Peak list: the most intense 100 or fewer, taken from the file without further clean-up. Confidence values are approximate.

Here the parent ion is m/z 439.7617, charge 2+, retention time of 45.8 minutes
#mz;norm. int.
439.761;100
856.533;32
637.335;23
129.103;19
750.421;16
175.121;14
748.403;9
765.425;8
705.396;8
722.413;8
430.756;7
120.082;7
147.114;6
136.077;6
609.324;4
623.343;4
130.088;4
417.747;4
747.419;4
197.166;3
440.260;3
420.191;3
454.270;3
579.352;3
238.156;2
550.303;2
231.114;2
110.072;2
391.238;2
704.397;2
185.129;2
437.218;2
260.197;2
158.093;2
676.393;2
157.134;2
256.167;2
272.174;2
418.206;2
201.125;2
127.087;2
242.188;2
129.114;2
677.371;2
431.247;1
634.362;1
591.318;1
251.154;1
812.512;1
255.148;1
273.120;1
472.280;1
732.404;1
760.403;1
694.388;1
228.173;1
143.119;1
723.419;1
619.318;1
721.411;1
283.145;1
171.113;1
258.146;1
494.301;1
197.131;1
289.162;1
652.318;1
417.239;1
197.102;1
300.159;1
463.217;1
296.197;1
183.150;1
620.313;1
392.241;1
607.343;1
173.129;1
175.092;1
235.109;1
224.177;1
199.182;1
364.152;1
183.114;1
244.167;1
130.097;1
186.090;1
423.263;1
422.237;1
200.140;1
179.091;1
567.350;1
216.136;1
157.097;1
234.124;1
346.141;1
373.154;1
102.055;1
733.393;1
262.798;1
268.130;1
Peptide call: KLSLFDR
Probability correct: 95%
PTMs: none; Molecular formula: C40H67N11O11; Calculated monoisotopic mass: 877.5022 Da; Precursor mass error: +7.6 ppm; Observed mass: 877.509 Da
Identified fragments: Imm-F = 120.082 | Imm-R = 129.114 | y1-NH3 = 158.093 | y1 = 175.121 | b2-H2O = 224.177 | b2 = 242.188 | y2-NH3 = 273.120 | y3-NH3 = 420.191 | p-H2O²⁺ = 430.756 | p-NH3²⁺ = 431.247 | y3 = 437.218 | p²⁺ = 439.761 | p²⁺ iso1 = 440.260 | y4 = 550.303 | y5-NH3 = 620.313 | y5 = 637.335 | b6 = 704.397 | y6-H2O = 732.404 | y6-NH3 = 733.393 | y6 = 750.421

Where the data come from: Proteins were proteolysed with trypsin. For these measurements the instrument was Orbitrap Fusion Lumos and fragmentation was done by HCD.